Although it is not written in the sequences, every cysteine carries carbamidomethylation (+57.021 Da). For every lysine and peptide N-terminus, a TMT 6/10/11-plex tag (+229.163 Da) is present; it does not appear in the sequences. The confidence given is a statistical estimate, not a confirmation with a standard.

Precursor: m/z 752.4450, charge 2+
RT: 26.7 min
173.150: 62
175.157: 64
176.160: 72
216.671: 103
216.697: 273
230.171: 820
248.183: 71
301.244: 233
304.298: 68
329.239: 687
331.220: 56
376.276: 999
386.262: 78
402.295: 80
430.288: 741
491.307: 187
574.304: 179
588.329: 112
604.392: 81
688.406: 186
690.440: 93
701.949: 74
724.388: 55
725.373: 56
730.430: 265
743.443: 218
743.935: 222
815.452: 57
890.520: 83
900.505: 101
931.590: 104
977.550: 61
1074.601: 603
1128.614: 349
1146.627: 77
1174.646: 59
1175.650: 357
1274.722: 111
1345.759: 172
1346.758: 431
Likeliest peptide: VTPSGTQIDK - 99%
Calculated monoisotopic mass: 1502.8710 Da
Share of listed intensity explained: 68%
Bond coverage: 7 of 9
Source protein: SCY1 like pseudokinase 2 (Scyl2, A0A8I6AFM7)
Location: 637-646
Taxon: Rattus norvegicus
Precursor neutral mass: 1502.875 Da
Residues the ladder does not order: G5-Q7
Interpreted peaks:
  230.171 intact tag
  301.244 a1
  329.239 b1
  376.276 y1
  402.295 a2
  430.288 b2
  491.307 y2
  588.329 y9++
  604.392 y3
  743.443 p-H2O++
  743.935 p-NH3++
  890.520 y6
  900.505 b7
  977.550 y7
  1074.601 y8
  1128.614 b9
  1175.650 y9

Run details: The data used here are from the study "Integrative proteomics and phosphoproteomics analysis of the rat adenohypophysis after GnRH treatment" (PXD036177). The sample comes from Rattus norvegicus. The sample: material: adenohypophysis; multiplexed conditions: negative control and GnRH (gonadorelin) treated. The peptides result from digestion with trypsin. Instrument: Q Exactive HF; fragmentation: HCD.